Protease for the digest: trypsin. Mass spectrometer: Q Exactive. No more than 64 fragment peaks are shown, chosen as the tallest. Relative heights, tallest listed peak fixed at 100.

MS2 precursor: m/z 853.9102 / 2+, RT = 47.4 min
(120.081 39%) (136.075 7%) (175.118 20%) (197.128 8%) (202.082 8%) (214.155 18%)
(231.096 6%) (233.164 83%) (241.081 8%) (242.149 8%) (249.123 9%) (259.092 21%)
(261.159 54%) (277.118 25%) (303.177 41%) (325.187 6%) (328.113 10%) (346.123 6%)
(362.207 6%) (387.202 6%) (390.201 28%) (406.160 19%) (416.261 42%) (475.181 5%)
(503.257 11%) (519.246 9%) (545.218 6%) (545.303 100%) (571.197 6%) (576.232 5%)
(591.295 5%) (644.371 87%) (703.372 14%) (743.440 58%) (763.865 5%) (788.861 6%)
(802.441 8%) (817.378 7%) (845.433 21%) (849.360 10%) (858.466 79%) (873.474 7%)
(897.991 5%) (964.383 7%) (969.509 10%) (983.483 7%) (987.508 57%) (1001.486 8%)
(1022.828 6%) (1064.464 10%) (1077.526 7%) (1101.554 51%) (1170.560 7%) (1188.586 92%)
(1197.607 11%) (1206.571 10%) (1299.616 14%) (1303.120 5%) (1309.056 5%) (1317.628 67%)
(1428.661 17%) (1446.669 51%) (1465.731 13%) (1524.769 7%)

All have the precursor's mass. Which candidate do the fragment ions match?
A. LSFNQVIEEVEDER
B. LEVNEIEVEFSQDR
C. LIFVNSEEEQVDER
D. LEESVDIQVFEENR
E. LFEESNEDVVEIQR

It is E, LFEESNEDVVEIQR. The counts of b and y ions that match are 2 for A, 1 for B, 1 for C, 1 for D and 17 for E.

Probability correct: 90%
Assigned peaks: imm F (120.08), y1 (175.12), internal SN (202.08), internal IQ-CO (214.16), internal EE-CO (231.10), a2 (233.16), internal EE-H2O (241.08), internal IQ (242.15), internal FE-CO (249.12), internal EE (259.09), b2 (261.16), internal FE (277.12), y2 (303.18), internal EES-H2O (328.11), internal EES (346.12), a3 (362.21), b3 (390.20), internal FEE (406.16), y3 (416.26), b4 (519.25), y4 (545.30), y5 (644.37), y6 (743.44), y13-NH3++ (788.86), b7 (849.36), y7 (858.47), b8 (964.38), y8 (987.51), y9 (1101.55), y10 (1188.59), y11-H2O (1299.62), y11 (1317.63), y12-H2O (1428.66), y12 (1446.67)